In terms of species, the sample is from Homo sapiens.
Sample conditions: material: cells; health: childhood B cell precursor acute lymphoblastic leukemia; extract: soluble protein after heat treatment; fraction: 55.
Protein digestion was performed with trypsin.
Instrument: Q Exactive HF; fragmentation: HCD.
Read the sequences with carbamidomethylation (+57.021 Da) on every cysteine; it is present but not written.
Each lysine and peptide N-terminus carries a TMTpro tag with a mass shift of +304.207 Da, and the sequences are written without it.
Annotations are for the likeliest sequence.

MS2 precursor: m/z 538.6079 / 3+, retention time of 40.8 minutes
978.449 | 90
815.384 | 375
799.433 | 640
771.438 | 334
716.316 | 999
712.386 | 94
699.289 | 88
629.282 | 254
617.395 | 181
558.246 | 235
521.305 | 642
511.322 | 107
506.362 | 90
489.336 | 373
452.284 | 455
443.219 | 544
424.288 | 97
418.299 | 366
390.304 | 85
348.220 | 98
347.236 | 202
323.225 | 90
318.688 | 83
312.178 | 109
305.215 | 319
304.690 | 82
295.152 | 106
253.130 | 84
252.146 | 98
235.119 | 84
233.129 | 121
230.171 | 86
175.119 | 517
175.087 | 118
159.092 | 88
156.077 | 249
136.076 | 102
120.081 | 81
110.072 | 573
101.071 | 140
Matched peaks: 716.32 [y6], 521.31 [b2-H2O], 799.43 [b4], 110.07 [immonium H], 443.22 [y3], 175.12 [y1], 452.28 [b1], 815.38 [y7], 771.44 [a4], 305.22 [whole tag], 629.28 [y5], 558.25 [y4], 312.18 [y2], 511.32 [a2], 295.15 [y2-NH3], 136.08 [immonium Y], 424.29 [a1], 978.45 [y8], 699.29 [y6-NH3], 120.08 [immonium F]
Best match: FSPYVSADMHR (high, 99%)
Molecular formula: C66[13C]7H109N17[15N]2O20S
Monoisotopic mass: 1612.7993 Da
Protein: COP9 signalosome complex subunit 1 (GPS1, Q13098)
Protein positions: 378-388
Termini: one end was not made by the enzyme
Residues the ladder does not order: S2-P3